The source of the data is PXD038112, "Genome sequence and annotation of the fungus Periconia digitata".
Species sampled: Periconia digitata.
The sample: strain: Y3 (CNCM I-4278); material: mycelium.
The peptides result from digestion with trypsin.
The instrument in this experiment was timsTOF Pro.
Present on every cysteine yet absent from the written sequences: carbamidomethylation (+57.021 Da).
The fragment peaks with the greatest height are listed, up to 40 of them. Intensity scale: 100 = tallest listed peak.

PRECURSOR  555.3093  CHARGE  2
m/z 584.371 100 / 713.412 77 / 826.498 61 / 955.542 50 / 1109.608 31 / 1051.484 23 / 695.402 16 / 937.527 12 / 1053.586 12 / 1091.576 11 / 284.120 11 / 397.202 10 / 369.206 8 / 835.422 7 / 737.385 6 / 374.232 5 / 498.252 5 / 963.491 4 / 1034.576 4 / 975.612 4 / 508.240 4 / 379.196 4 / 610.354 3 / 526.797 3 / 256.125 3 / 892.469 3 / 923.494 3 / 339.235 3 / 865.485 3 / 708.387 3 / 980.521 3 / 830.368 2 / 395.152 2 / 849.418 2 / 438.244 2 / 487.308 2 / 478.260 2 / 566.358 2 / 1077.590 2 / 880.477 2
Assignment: GPELEPLGVAK, probability 99%
Mods: none
Molecular formula: C50H84N12O16
Calculated monoisotopic mass: 1108.6128 Da
Bond coverage: 8 of 10
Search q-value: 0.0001
Source protein: Probable electron transfer flavoprotein subunit beta (PDIGIT_LOCUS10051, A0A9W4UJ60)
Species: Periconia digitata
Annotated peaks:
| m/z | ion |
|---|---|
| 256.125 | a3 |
| 284.120 | b3 |
| 374.232 | y4 |
| 379.196 | b4-H2O |
| 397.202 | b4 |
| 508.240 | b5-H2O |
| 526.797 | y10++ |
| 584.371 | y6 |
| 695.402 | y7-H2O |
| 713.412 | y7 |
| 826.498 | y8 |
| 892.469 | b9 |
| 937.527 | y9-H2O |
| 955.542 | y9 |
| 963.491 | b10 |
| 1034.576 | y10-H2O |
| 1109.608 | prec |